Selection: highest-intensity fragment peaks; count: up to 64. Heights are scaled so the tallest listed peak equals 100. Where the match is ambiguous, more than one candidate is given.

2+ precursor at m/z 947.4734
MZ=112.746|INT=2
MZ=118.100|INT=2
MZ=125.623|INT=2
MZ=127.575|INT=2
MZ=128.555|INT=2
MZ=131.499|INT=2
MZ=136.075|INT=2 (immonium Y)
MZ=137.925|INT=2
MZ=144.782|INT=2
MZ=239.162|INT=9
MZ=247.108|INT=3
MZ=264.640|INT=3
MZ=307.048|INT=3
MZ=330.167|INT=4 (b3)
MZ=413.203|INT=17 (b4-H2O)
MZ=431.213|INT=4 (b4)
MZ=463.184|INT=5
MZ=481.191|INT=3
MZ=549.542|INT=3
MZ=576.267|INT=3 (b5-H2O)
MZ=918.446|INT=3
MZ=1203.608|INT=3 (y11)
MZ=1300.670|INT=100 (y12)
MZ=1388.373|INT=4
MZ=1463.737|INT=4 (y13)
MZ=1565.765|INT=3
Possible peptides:
  TDITYPAGFMDVISIDK(+8)	90%
Modified residues: a heavy SILAC label on K17; Molecular formula: C79[13C]6H132N16[15N]2O28S; Monoisotopic mass: 1892.9321 Da; Precursor mass error: +0.1 ppm; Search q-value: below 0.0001; Source protein: Small ribosomal subunit protein eS4, X isoform (RPS4X, P62701); Protein's organism: Homo sapiens; Observed mass: 1892.932 Da

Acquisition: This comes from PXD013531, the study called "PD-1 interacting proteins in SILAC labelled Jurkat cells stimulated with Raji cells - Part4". The specimen is from Homo sapiens. Recorded for this sample: strain: Jurkat T cells with heavy-labelled Raji B cells; material: PD-1-OST affinity-purified complexes from cell lysate; extract: Strep-Tactin affinity purification. The proteins were cleaved with trypsin. Spectrometer: Orbitrap Fusion Lumos. The peak lists were processed by MaxQuant, which moves fragments of known charge to their 1+ m/z.